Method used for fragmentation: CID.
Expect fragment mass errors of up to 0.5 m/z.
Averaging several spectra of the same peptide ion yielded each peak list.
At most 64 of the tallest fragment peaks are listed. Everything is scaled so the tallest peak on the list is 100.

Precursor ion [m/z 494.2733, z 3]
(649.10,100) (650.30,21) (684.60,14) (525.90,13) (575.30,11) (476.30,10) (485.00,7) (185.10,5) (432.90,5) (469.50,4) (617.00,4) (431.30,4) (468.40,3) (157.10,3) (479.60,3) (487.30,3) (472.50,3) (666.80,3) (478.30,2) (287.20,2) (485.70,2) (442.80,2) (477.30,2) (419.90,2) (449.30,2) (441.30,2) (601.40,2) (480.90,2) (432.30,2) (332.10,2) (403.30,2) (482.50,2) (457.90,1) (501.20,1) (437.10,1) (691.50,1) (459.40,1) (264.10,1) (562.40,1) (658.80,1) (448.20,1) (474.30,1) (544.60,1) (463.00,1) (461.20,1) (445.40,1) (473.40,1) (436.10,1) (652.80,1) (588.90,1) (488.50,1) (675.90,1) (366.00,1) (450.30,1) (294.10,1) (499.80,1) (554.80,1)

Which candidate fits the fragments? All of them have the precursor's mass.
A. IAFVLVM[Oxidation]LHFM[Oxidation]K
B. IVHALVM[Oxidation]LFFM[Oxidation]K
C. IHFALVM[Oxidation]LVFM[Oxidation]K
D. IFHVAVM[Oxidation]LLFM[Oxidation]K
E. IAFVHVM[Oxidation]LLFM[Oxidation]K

Option A. b and y ions matched: 13 for A, 4 for B, 5 for C, 4 for D and 10 for E.

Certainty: very high, 99%
Assignments: 469.50 -> y7^2+ | 525.90 -> y8^2+ | 575.30 -> y9^2+ | 649.10 -> y10^2+ | 684.60 -> y11^2+ | 185.10 -> b2 | 431.30 -> b4 | 157.10 -> a2